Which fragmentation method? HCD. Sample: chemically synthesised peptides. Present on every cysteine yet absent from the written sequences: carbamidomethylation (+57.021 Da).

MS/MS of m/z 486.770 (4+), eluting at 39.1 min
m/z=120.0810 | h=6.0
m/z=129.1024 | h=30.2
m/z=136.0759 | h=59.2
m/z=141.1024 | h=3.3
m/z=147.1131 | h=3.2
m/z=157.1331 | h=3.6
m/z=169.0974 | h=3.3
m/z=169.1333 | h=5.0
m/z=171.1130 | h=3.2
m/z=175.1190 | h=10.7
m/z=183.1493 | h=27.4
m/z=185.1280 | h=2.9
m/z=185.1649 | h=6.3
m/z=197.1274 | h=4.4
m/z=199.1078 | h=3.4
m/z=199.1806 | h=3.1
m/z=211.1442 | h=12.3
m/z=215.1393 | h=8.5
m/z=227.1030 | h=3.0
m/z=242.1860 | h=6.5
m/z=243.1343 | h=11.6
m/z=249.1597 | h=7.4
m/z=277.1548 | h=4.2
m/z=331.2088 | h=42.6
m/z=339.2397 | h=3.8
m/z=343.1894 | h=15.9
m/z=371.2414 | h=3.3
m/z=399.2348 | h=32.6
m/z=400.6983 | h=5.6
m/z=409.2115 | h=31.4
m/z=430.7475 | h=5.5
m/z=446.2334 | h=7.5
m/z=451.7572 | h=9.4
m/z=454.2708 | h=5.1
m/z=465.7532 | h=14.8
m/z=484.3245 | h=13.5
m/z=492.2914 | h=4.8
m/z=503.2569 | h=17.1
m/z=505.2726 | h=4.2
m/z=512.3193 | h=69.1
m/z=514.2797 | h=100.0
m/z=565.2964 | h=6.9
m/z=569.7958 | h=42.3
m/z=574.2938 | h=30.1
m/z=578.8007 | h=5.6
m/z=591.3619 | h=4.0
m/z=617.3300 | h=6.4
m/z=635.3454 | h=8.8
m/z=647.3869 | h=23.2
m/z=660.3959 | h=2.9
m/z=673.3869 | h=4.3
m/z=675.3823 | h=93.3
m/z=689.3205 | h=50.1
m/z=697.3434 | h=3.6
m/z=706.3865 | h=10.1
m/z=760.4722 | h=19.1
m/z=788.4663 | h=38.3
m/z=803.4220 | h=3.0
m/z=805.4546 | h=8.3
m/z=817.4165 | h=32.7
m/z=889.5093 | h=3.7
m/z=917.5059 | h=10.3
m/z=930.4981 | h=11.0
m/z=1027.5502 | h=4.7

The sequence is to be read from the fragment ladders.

Neutral precursor mass: 1943.051 Da, from m/z 486.770 at charge 4+.

Starting from water plus a proton (19.018), the y series reads from the C-terminus:
y1 175.1190: +156.1012 = R
y 331.2088: +156.0898 = a gap, perhaps R, or G + V
y 446.2334: +115.0246 = D
y 503.2569: +57.0235 = G
y 574.2938: +71.0369 = A
y 689.3205: +115.0267 = D
y 817.4165: +128.0960 = K
y 930.4981: +113.0816 = L/I
y 1027.5502: +97.0521 = P
From: last y ion; to: whole peptide (MH+); difference: 916.51 = a stretch of undetermined residues

b series (read from the N-terminus; start 1.007, a proton):
b 399.2348: +398.2275 = a stretch of undetermined residues
b 512.3193: +113.0845 = L/I
b 675.3823: +163.0630 = Y
b 788.4663: +113.0840 = L/I
b 917.5059: +129.0396 = E

Reading, N- to C-terminus: [398.2275 Da]LYLEPLKDAGD[156.0898 Da]R (unresolved stretches are given as masses). L is written for L/I.

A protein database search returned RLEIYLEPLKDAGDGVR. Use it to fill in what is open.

RLE accounts for the 398.2275 gap (calc. 398.228).
GV accounts for the 156.0898 gap (calc. 156.090).
Its calculated mass is 1943.048 Da, and the precursor gives 1943.051.

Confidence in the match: confident
Labelled peaks: y(10)^2 (514.2797) | b(5) (675.3823) | b(4) (512.3193) | immonium Y (136.0759) | y(7) (689.3205) | y(3) (331.2088) | y(11)-H2O^2 (569.7958) | b(6) (788.4663) | y(8) (817.4165) | b(3) (399.2348) | y(8)^2 (409.2115) | y(6) (574.2938) | internal-PL-CO (183.1493) | a(5) (647.3869) | a(6) (760.4722) | y(5) (503.2569) | y(10)^3 (343.1894) | y(9)^2 (465.7532) | a(4) (484.3245) | internal-PL (211.1442) | internal-LE (243.1343) | y(9) (930.4981) | y(1) (175.1190) | b(7) (917.5059) | y(12)^2 (635.3454) | internal-LE-CO (215.1393) | y(4) (446.2334) | internal-IY-CO (249.1597) | internal-LK (242.1860) | y(8)-NH3^2 (400.6983) | y(11)^2 (578.8007) | y(10) (1027.5502) | y(10)-H2O^2 (505.2726) | internal-IY (277.1548) | internal-PLK (339.2397) | a(7) (889.5093) | internal-EP-CO (199.1078) | a(3) (371.2414) | internal-EP (227.1030)